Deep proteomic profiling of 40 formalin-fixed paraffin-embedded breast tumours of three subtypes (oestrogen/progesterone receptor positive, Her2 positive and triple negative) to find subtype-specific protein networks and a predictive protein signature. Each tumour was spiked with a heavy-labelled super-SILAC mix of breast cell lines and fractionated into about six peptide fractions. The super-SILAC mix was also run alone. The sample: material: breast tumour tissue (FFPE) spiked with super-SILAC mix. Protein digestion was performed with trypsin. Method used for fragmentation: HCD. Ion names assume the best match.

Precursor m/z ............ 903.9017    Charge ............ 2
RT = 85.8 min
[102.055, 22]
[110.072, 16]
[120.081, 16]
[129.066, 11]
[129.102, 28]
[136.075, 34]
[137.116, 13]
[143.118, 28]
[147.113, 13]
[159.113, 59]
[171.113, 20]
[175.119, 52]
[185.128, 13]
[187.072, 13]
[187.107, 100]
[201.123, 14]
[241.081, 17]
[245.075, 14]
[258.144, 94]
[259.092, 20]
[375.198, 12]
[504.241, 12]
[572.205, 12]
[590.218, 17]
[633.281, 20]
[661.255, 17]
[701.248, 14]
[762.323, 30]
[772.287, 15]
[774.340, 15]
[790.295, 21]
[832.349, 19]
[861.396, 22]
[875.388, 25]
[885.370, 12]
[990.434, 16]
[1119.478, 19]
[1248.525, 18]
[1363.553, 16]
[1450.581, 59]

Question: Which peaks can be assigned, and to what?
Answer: 175.119: y1 +R | 375.198: y3 +AE | 504.241: y4 +E | 633.281: y5 +E | 762.323: y6 +E | 861.396: y7 +V | 990.434: y8 +E | 1119.478: y9 +E | 1248.525: y10 +E | 1363.553: y11 +D | 1450.581: y12 +S | 187.107: b2 +SV | 258.144: b3 +A | 159.113: a2 | 143.118: VA-CO internal | 171.113: VA internal | 241.081: EE-H2O internal | 245.075: DE internal | 259.092: EE internal | 102.055: imm. E

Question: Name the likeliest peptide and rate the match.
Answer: SVAVSDEEEVEEEAER (prob. 99%)

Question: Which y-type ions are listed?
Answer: y1, y3, y4, y5, y6, y7, y8, y9, y10, y11 and y12.

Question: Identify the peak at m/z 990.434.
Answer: The ion y8 gives the peak at m/z 990.434; it corresponds to the last 8 residues (EVEEEAER), charge 1+.

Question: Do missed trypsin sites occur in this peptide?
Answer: Missed cleavages: none.

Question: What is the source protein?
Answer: ATPase MORC2 (MORC2, Q9Y6X9), residues 739 to 754.